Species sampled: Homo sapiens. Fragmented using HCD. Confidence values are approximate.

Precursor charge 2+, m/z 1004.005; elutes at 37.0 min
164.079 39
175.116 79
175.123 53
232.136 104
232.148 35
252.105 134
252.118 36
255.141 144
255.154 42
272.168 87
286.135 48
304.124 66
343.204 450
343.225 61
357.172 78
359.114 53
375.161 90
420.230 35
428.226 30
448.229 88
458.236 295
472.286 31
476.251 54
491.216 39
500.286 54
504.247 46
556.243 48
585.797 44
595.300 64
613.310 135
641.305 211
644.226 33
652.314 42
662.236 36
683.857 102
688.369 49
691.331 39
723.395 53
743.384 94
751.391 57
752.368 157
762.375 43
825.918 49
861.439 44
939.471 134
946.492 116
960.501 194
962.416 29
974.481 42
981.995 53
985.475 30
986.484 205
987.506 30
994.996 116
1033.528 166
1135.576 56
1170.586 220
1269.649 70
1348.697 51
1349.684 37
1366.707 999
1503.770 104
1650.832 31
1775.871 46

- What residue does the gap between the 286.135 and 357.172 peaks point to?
  The gap is 71.037, which matches alanine (A), residue mass 71.037.

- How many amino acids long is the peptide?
  20 residues.

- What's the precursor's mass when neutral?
  It is 2005.995 Da, since (m/z − 1.00728) × 2 gives that value.

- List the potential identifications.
  1) N[+0.9840]GIAFHPVHGTLATVGSDGR (very high, 99%)

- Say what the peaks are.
  175.116 = y1, 232.136 = y2, 286.135 = b3, 357.172 = b4, 476.251 = a5, 491.216 = y5, 504.247 = b5, 585.797 = y12^2, 613.310 = a6, 641.305 = b6, 683.857 = y14^2, 691.331 = y7, 743.384 = y15-18^2, 762.375 = y8, 825.918 = y16^2, 861.439 = y17^2, 946.492 = y19^2, 974.481 = b9, 994.996 = precursor-18^2, 1033.528 = y11, 1170.586 = y12, 1269.649 = y13, 1348.697 = y14-18, 1349.684 = y14-17, 1366.707 = y14, 1503.770 = y15, 1650.832 = y16, 1775.871 = b18

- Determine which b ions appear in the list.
  b3, b4, b5, b6, b9 and b18.

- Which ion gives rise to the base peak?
  At m/z 1366.707 the ion is y14, which denotes the last 14 residues (PVHGTLATVGSDGR), charge 1+.

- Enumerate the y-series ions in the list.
  y1, y2, y5, y7, y8, y11, y12, y13, y14, y15, y16, y17 and y19.